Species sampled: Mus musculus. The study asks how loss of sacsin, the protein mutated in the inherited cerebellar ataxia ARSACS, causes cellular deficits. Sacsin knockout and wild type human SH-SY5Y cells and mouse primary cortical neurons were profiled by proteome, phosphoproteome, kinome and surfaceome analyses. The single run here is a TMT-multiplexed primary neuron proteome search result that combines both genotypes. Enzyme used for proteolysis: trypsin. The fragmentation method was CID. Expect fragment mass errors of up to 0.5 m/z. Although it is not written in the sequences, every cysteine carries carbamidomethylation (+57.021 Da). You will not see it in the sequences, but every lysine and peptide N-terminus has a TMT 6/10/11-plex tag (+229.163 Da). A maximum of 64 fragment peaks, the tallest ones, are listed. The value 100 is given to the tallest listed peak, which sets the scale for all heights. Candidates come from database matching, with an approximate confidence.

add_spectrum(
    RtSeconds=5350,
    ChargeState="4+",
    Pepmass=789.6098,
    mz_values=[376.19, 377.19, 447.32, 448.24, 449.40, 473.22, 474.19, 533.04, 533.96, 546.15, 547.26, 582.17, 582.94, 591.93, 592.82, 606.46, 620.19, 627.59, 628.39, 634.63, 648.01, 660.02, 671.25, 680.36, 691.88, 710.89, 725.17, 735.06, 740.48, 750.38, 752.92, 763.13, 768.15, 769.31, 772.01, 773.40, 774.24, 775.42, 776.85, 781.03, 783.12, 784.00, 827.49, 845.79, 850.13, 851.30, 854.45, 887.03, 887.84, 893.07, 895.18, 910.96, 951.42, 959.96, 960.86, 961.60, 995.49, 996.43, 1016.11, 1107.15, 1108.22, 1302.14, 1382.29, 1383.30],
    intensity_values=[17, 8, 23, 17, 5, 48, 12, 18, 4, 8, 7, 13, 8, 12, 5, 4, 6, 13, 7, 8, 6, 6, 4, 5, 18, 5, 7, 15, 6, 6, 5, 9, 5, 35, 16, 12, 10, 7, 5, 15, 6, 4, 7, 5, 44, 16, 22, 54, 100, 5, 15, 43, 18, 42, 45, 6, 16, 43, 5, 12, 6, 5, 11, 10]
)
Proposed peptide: DFGWDPCFQPDGYEQTYAEM[+15.9949]PK
Confidence: 0.99
Molecular formula: C137[13C]8H201N29[15N]2O44S2
Mass error: +0.2 ppm
Bonds covered: 11 of 21
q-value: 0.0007
From protein: Inosine triphosphate pyrophosphatase (Itpa, Q9D892)
Species: Mus musculus
Measured neutral mass: 3154.410 Da
Labelled peaks:
376.19 y1
473.22 y2
474.19 y2 13C
620.19 y3
627.59 b8²⁺
671.25 y9²⁺
691.88 b9²⁺
735.06 b4
752.92 y10²⁺
781.03 y11²⁺
850.13 b5
851.30 b5 13C
887.84 y13²⁺
951.42 y14²⁺
1107.15 b7
1108.22 b7 13C
1382.29 b9
1383.30 b9 13C